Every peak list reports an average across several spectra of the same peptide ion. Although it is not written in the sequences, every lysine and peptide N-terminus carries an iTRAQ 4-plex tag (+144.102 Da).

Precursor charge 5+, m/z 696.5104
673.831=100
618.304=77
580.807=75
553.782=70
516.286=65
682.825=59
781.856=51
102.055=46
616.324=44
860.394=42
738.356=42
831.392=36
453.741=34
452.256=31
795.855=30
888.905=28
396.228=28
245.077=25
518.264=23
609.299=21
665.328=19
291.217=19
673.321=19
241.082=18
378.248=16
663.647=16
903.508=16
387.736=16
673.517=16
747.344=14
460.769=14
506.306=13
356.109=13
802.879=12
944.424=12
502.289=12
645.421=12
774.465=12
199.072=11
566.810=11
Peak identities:
- 102.055: immonium E
- 245.077: int DE
- 291.217: y1
- 378.248: y2
- 387.736: b4^2+
- 396.228: y6^2+
- 452.256: b5^2+
- 453.741: y7^2+
- 506.306: y4
- 516.286: b6^2+
- 518.264: y8^2+
- 553.782: y9^2+
- 580.807: b7^2+
- 609.299: y10-H2O^2+
- 616.324: b8^2+
- 618.304: y10^2+
- 645.421: b3
- 665.328: b9-NH3^2+
- 682.825: y11^2+
- 738.356: b10^2+
- 747.344: y12^2+
- 774.465: b4
- 781.856: y13-H3PO4^2+
- 802.879: b11^2+
- 831.392: y14-H3PO4^2+
- 860.394: b12^2+
- 888.905: y15-H3PO4^2+
- 903.508: b5
Call: KVEEEQEADEEDVS[Phospho]EEEAEDREGASK
Reliability: near certain, 99%
Other candidates: none found
PTMs: phosphorylation on S14
Molecular formula: C129[13C]9H221N35[15N]3O64P
Calculated monoisotopic mass: 3477.5157 Da
Explained intensity: 78%
Protein: Thioredoxin-related transmembrane protein 1 (Tmx1, Q8VBT0)
Protein positions: 232-257
Species: Mus musculus
Order taken from the database: K1-E3, D9-E10, V13-S14, R21-E22, G23-A24

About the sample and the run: Source organism: Mus musculus. Fragmented using HCD.